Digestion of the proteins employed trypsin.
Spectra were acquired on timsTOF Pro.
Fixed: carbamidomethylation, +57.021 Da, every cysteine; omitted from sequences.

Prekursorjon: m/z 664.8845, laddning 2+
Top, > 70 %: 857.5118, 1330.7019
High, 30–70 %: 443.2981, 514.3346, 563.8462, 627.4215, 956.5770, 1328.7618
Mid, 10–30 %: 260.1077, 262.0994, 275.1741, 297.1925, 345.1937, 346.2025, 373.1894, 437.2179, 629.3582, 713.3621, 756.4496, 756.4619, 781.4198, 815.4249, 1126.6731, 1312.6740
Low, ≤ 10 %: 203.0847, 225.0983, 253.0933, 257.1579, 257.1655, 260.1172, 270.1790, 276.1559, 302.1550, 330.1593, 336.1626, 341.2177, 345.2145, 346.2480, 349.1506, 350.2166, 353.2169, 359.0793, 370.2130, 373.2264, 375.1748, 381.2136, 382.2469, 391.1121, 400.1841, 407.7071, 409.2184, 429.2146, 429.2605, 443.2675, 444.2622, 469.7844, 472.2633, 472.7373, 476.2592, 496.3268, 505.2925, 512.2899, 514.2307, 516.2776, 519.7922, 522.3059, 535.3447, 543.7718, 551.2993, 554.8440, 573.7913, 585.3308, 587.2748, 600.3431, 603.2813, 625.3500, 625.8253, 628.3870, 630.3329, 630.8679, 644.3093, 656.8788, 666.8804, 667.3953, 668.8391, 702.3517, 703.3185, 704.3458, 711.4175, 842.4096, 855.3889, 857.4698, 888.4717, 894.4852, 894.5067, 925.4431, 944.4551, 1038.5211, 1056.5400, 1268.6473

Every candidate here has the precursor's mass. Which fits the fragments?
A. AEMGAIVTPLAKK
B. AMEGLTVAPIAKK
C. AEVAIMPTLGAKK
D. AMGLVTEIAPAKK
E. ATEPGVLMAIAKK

The answer is D, AMGLVTEIAPAKK. b and y ions matched to peaks: 2 for A, 8 for B, 2 for C, 18 for D and 2 for E.

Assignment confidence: confident
Matched peaks: 203.0847 b2, 260.1077 b3, 297.1925 int. PAK, 302.1550 int. MGL, 345.1937 a4, 346.2480 y3, 353.2169 int. IAPA, 373.1894 b4, 429.2605 y8 2+, 443.2981 y4, 444.2622 a5, 469.7844 y9-H2O 2+, 472.2633 b5, 514.3346 y5, 535.3447 y10 2+, 554.8440 y11-H2O 2+, 563.8462 y11 2+, 627.4215 y6, 629.3582 y12 2+, 702.3517 b7, 756.4619 y7, 815.4249 b8, 857.5118 y8, 956.5770 y9, 1126.6731 y11, 1328.7618 precursor
Probably co-isolated: ALDHLYETLQK (2+, m/z 665.85): 275.1741 y2, 437.2179 b4, 713.3621 b6, 842.4096 b7, 1056.5400 b9